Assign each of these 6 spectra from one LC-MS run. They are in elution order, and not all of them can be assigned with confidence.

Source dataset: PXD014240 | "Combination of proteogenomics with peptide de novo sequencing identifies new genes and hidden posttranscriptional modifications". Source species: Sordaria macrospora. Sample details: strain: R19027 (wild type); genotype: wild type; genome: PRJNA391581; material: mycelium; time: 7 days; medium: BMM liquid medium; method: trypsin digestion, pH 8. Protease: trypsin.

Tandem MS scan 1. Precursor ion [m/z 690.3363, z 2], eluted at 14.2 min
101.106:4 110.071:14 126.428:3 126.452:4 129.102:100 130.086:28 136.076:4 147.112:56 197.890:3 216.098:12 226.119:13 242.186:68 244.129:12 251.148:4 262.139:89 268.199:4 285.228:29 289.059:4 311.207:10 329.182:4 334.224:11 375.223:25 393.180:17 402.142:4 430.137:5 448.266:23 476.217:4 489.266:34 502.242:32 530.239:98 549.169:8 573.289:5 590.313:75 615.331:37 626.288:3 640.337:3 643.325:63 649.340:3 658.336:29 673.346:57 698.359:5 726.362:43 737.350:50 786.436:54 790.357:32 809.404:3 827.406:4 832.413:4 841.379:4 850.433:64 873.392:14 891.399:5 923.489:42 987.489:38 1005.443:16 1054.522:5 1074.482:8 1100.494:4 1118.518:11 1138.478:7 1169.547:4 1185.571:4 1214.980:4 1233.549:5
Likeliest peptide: KLC[+47.9847]HLM[+15.9949]TNIDK - 0.90
Modifications: trioxidation on C3 and oxidation on M6 | Theoretical neutral mass: 1378.6585 Da | Taxon: Sordaria macrospora
Annotated peaks:
* 101.106 = a1
* 110.071 = imm(H)
* 129.102 = y1-H2O
* 130.086 = y1-NH3
* 147.112 = y1
* 216.098 = internal TN
* 242.186 = b2
* 244.129 = y2-H2O
* 251.148 = internal HL
* 262.139 = y2
* 289.059 = internal C[+47.9847]H
* 329.182 = internal TNI
* 375.223 = y3
* 393.180 = b3
* 402.142 = internal LC[+47.9847]H
* 476.217 = internal LM[+15.9949]TN
* 489.266 = y4
* 502.242 = a4
* 530.239 = b4
* 573.289 = y5-NH3
* 590.313 = y5
* 615.331 = a5
* 626.288 = y10++
* 643.325 = b5
* 658.336 = parent-CH4SO++
* 673.346 = y6-CH4SO
* 726.362 = b6-CH4SO
* 737.350 = y6
* 786.436 = y7-CH4SO
* 790.357 = b6
* 827.406 = b7-CH4SO
* 850.433 = y7
* 873.392 = b7-H2O
* 891.399 = b7
* 923.489 = y8-CH4SO
* 987.489 = y8
* 1005.443 = b8
* 1074.482 = y9-CH4SO
* 1138.478 = y9
* 1233.549 = b10

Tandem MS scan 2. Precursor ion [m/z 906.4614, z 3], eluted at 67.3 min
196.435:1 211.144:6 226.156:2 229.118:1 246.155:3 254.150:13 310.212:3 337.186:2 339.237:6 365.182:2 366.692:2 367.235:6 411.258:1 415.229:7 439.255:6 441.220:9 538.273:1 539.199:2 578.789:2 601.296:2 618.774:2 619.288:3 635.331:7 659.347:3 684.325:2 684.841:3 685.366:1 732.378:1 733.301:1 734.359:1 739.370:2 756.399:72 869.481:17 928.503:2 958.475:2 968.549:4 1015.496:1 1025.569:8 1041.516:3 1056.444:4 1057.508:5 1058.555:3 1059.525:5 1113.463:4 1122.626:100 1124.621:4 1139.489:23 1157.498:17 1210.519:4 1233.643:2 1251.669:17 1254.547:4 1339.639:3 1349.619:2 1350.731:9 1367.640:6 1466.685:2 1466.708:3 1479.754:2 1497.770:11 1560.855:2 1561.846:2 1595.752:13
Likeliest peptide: ASRGS[+79.9663]PPPPETPIVEPGVIPGGGIEAR - 0.80 / AS[+79.9663]RGSPPPPETPIVEPGVIPGGGIEAR - 0.15
Taxon: Sordaria macrospora
Annotated peaks for the leading candidate:
* 211.144 = internal PI
* 229.118 = internal VE
* 246.155 = y2
* 254.150 = internal PGV
* 310.212 = internal PIV
* 366.692 = b8-H3PO4++
* 367.235 = internal PGVI
* 411.258 = internal TPIV
* 439.255 = internal PIVE
* 441.220 = b5-H3PO4
* 538.273 = b6-H3PO4
* 539.199 = b5
* 578.789 = b12-H3PO4++
* 618.774 = b12-H2O++
* 635.331 = b7-H3PO4
* 659.347 = y7
* 684.325 = b13++
* 732.378 = b8-H3PO4
* 733.301 = b7
* 739.370 = y8-NH3
* 756.399 = y8
* 869.481 = y9
* 958.475 = b10-H3PO4
* 968.549 = y10
* 1025.569 = y11
* 1056.444 = b10
* 1059.525 = b11-H3PO4
* 1122.626 = y12
* 1139.489 = b11-H2O
* 1157.498 = b11
* 1251.669 = y13
* 1254.547 = b12
* 1339.639 = a13
* 1349.619 = b13-H2O
* 1350.731 = y14
* 1367.640 = b13
* 1466.708 = b14
* 1497.770 = b15-H3PO4
* 1595.752 = b15

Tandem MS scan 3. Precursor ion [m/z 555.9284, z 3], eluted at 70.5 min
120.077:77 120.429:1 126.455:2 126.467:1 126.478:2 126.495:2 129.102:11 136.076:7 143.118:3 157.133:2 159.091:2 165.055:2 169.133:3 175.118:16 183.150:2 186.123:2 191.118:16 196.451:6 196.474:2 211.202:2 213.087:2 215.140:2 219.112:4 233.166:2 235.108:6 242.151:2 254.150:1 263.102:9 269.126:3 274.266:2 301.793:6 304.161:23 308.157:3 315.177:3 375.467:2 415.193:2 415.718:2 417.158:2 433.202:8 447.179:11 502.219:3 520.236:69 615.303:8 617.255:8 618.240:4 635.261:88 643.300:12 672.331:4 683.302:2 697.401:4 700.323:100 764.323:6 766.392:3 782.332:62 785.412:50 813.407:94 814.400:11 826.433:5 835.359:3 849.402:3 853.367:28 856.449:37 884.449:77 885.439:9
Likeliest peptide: C[+39.9949]FRPVGLAFDSEER - 0.70
Annotated peaks:
* 175.118 = y1
* 191.118 = internal AF-CO
* 219.112 = internal AF
* 235.108 = internal FD-CO
* 242.151 = internal GLA
* 254.150 = internal PVG
* 263.102 = internal FD
* 304.161 = y2
* 415.193 = y3-H2O
* 433.202 = y3
* 447.179 = b3
* 502.219 = y4-H2O
* 520.236 = y4
* 615.303 = a5
* 617.255 = y5-H2O
* 618.240 = y5-NH3
* 635.261 = y5
* 643.300 = b5
* 672.331 = a6
* 683.302 = b6-NH3
* 700.323 = b6
* 764.323 = y6-H2O
* 782.332 = y6
* 785.412 = a7
* 813.407 = b7
* 835.359 = y7-H2O
* 853.367 = y7
* 856.449 = a8
* 884.449 = b8

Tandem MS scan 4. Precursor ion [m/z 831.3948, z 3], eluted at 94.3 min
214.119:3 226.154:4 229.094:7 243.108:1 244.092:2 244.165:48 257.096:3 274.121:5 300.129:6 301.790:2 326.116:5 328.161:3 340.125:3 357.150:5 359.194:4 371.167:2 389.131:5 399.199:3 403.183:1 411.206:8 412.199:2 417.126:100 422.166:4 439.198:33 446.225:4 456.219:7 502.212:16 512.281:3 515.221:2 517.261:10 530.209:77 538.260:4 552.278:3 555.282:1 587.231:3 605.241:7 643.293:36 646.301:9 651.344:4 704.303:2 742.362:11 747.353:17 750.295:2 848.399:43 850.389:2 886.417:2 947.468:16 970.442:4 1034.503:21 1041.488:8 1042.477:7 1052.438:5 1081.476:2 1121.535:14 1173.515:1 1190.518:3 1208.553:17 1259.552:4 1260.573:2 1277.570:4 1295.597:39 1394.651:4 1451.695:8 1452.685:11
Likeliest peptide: unidentified

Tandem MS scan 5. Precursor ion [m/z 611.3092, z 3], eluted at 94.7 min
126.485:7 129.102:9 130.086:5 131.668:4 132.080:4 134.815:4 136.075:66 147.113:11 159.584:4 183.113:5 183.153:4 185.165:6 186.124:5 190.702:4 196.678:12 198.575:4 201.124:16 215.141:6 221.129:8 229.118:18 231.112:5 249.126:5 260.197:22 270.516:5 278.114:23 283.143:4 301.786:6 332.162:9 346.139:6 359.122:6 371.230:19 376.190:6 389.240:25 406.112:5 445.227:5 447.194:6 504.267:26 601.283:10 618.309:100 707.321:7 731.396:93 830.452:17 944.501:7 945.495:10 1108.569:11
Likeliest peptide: LDFTTFYNVINN[+0.9840]ELK - 0.98
Modifications: deamidation on N12 | Theoretical neutral mass: 1830.9040 Da | Taxon: Sordaria macrospora
Annotated peaks:
* 129.102 = y1-H2O
* 130.086 = y1-NH3
* 136.075 = imm(Y)
* 147.113 = y1
* 201.124 = a2
* 221.129 = internal FT-CO
* 229.118 = b2
* 231.112 = internal FT-H2O
* 249.126 = internal FT
* 260.197 = y2
* 278.114 = internal YN
* 359.122 = internal NN[+0.9840]E
* 371.230 = y3-H2O
* 376.190 = b3
* 389.240 = y3
* 504.267 = y4
* 601.283 = y5-NH3
* 618.309 = y5
* 731.396 = y6
* 830.452 = y7
* 944.501 = y8

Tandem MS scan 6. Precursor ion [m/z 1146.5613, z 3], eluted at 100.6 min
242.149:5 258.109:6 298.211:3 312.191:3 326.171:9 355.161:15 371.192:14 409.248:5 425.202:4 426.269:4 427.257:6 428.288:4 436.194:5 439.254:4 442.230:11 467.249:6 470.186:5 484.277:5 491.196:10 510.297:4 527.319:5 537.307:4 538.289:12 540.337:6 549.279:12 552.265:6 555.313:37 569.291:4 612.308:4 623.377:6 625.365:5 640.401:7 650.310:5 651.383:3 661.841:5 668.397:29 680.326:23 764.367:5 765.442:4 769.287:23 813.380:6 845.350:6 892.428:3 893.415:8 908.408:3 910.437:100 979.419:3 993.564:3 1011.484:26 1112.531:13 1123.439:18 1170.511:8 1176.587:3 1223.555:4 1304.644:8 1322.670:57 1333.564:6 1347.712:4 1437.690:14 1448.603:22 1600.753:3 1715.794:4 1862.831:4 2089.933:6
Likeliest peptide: LALQEIPIDPEQPMFDYDPLTTPGGSHITNQ - 0.99
Modifications: none | Theoretical neutral mass: 3436.6497 Da | Taxon: Sordaria macrospora | Cleavage: one end was not made by the enzyme
Annotated peaks:
* 242.149 = internal LQ
* 258.109 = internal QE
* 298.211 = b3
* 312.191 = internal PLT
* 326.171 = internal PID
* 355.161 = internal PEQ
* 371.192 = internal LQE
* 409.248 = b4-NH3
* 426.269 = b4
* 436.194 = internal PGGSH
* 439.254 = internal IPID
* 442.230 = internal ALQE
* 470.186 = internal DPEQ
* 484.277 = internal LQEI
* 491.196 = internal PMFD
* 527.319 = a5
* 537.307 = b5-H2O
* 538.289 = b5-NH3
* 549.279 = internal PGGSHI
* 552.265 = internal PIDPE
* 555.313 = b5
* 612.308 = y5
* 640.401 = a6
* 661.841 = y13++
* 668.397 = b6
* 680.326 = internal PIDPEQ
* 765.442 = b7
* 769.287 = internal PMFDYD
* 813.380 = y8
* 892.428 = y9-H2O
* 893.415 = y9-NH3
* 910.437 = y9
* 993.564 = b9
* 1011.484 = y10
* 1112.531 = y11
* 1304.644 = y13-H2O
* 1322.670 = y13
* 1347.712 = b12
* 1437.690 = y14
* 1600.753 = y15
* 1715.794 = y16
* 1862.831 = y17